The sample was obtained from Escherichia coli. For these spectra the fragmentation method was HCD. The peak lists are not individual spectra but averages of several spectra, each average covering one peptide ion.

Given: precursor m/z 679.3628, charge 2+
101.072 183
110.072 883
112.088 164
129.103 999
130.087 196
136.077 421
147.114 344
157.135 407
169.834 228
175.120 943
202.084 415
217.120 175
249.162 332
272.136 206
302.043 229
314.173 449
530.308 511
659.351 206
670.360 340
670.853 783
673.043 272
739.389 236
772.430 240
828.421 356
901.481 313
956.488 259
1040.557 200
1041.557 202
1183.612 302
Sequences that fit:
1. SNVRELEGALNR [firm, 99%]
Intensity explained: 50%; Protein match: Chromosomal replication initiator protein DnaA (dnaA, P03004); Position in protein: 331-342; Organism: Escherichia coli; Order not fixed by the main ion series: S1-N2, V3-R4, G8-A9, L10-N11
Assigned peaks:
  175.120 y1
  530.308 y5
  659.351 y6
  772.430 y7
  901.481 y8
  202.084 b2
  828.421 b7
  956.488 b9
  1183.612 b11
  272.136 y2-17
  1040.557 y9-17
  670.360 prec-18^2
  670.853 prec-17^2
  112.088 immonium R-17
  1041.557 y9-17 M+1